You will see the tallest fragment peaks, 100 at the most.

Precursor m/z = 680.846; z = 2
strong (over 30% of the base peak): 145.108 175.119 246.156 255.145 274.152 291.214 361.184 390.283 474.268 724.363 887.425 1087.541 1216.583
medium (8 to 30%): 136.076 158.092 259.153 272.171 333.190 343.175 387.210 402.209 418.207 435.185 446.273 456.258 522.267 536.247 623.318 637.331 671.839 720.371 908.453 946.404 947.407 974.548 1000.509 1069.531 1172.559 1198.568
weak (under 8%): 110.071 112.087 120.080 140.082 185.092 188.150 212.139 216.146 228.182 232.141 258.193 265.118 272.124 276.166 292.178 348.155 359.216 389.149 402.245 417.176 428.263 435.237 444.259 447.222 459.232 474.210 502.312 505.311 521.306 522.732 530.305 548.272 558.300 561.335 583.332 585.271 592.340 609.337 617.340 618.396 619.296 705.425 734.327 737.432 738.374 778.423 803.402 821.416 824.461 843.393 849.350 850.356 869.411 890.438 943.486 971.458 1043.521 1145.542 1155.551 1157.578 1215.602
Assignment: [+144.1021]-ESIYTTSYPR - 99%
Modified residues: an iTRAQ 4-plex tag on the N-terminus
Theoretical neutral mass: 1359.6792 Da
Bonds covered: 9 of 9
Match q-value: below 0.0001
Protein match: Cilia- and flagella-associated protein 107 (Cfap107, Q4KKZ1)
Location: 161-170
Organism: Mus musculus
Order not shown by the fragments: none
Ions assigned: y9 = 1087.541; y7 = 887.425; y2-17 = 255.145; b2 = 361.184; tag ion = 145.108; b3 = 474.268; y6 = 724.363; y1 = 175.119; b1 = 274.152; a1 = 246.156; Y immonium = 136.076; y2 = 272.171; a3 = 446.273; y8 = 1000.509; y5 = 623.318; y3-17 = 418.207; b4 = 637.331; y1-17 = 158.092; b5-18 = 720.371; b3-18 = 456.258; p-18^2+ = 671.839; y4 = 522.267; b2-18 = 343.175; b7-18 = 908.453; y9-18 = 1069.531; a2 = 333.190; a4 = 609.337; y3 = 435.237; b5 = 738.374; R-17 immonium = 112.087; internal YT = 265.118; internal SYP = 348.155; y7-18 = 869.411; b6-18 = 821.416

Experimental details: Taxon: Mus musculus. Recorded for this sample: material: sperm; itraq mix: Cmtm4 knockout and wild type. Proteins were cut into peptides with trypsin. Recorded on Q Exactive.